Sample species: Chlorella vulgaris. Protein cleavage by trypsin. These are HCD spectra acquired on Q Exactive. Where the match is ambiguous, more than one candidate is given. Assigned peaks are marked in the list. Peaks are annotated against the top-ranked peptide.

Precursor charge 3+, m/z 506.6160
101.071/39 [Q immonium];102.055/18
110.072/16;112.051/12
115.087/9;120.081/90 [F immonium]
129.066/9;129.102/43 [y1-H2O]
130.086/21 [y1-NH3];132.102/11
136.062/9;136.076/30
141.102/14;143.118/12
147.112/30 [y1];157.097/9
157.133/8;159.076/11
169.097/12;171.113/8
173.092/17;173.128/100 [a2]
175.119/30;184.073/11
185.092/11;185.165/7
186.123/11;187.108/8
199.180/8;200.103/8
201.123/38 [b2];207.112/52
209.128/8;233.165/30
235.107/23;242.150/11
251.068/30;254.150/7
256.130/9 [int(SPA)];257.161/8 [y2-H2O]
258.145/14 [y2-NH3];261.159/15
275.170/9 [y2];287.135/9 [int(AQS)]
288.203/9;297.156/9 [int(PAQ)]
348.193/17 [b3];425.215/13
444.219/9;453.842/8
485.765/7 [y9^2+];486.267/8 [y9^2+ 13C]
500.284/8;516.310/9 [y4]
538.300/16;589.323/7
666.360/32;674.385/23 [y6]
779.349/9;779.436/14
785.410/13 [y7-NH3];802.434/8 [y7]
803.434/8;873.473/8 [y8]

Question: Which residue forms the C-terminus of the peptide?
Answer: Lysine, K.

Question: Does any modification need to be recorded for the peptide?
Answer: None to report.

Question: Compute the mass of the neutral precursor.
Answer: 1516.826 Da = 3 × (m/z − 1.00728).

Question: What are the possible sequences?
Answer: SIFISPAQSAQIQK
Estimated confidence: almost certain

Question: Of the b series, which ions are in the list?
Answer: b2 and b3.